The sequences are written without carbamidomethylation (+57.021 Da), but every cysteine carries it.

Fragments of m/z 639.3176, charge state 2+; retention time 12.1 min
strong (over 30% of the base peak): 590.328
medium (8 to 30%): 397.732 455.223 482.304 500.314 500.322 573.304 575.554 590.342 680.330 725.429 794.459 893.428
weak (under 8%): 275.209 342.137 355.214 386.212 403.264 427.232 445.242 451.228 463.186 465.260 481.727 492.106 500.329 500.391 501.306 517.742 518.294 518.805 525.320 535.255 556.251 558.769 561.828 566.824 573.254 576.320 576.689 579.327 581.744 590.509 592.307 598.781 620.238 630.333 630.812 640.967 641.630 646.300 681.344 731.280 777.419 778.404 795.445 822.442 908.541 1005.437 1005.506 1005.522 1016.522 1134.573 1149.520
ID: GSQLS[Phospho]PQPQKK (99%)
Mods: phosphorylation on S5
Calculated mass: 1276.6177 Da
Mass error: +2.3 ppm
Intensity explained: 47%
Backbone bonds with an ion: 5 of 10
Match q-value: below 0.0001
Species: Homo sapiens
Residues whose order the peaks leave open: G1-Q3, L4-S5, P6-Q7
Fragment ions:
ion	m/z
precursor-H3PO4²⁺	590.328
y6	725.429
b7-H3PO4	680.330
y4	500.322
y7-H3PO4	794.459
b5-H3PO4	455.223
y4-H2O	482.304
y7-H3PO4²⁺	397.732
y9-H3PO4²⁺	518.294
y9-NH3²⁺	558.769
precursor-NH3²⁺	630.812
y2	275.209
int PQPQ	451.228
int PQPQK	579.327
y3	403.264
y10-H3PO4²⁺	561.828
y8	1005.506

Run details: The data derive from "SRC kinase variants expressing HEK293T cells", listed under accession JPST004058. Derived from Homo sapiens. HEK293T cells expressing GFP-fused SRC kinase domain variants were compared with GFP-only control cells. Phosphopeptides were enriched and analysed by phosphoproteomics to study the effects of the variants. Experimental condition: strain: HEK293T; material: cell lysate; extract: TiO2 phosphopeptide enrichment; genotype: GFP only (control). Peptides were generated by digestion with trypsin.